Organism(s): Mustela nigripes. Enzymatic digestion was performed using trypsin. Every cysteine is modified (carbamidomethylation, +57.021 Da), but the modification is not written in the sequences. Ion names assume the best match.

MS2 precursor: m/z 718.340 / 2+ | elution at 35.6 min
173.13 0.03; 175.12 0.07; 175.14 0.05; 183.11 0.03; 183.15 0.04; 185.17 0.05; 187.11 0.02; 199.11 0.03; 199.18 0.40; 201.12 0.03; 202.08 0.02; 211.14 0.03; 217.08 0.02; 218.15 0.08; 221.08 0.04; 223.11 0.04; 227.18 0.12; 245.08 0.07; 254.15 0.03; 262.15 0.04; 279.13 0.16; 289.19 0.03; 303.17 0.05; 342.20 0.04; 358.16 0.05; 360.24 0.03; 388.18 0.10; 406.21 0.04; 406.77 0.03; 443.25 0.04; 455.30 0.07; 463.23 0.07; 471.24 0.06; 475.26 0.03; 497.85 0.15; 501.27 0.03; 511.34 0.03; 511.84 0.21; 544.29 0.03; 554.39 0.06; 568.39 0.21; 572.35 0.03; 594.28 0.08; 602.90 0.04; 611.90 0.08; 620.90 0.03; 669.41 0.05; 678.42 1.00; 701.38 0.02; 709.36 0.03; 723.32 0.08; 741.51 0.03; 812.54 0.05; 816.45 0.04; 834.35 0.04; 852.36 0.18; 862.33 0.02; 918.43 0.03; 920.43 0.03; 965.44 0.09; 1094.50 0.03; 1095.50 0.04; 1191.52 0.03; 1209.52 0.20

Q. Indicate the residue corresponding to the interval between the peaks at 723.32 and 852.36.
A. It works out to 129.04, which fits glutamate (E) (residue mass 129.04).

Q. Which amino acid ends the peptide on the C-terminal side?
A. Lysine, symbol K.

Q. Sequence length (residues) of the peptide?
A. 13 residues in total.

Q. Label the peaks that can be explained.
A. 199.18: a2 | 201.12: y2-NH3 | 218.15: y2 | 227.18: b2 | 342.20: b3 | 358.16: int IDE | 406.21: y4 | 443.25: a4 | 463.23: y5 | 471.24: b4 | 594.28: y6 | 723.32: y7 | 834.35: y8-H2O | 852.36: y8 | 965.44: y9 | 1094.50: y10 | 1209.52: y11

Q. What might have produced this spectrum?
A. LIDEIEEMGGMAK 90%

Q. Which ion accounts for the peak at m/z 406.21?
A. It is y4 at m/z 406.21: the last 4 residues (GMAK), charge 1+.

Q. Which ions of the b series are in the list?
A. b2, b3 and b4.

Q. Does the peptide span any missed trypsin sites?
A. None present.

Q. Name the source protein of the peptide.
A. Methylmalonyl-CoA mutase, mitochondrial (G9KBX5, Mustela putorius), residues 453 to 465; it is shared, with other genes numbering 1.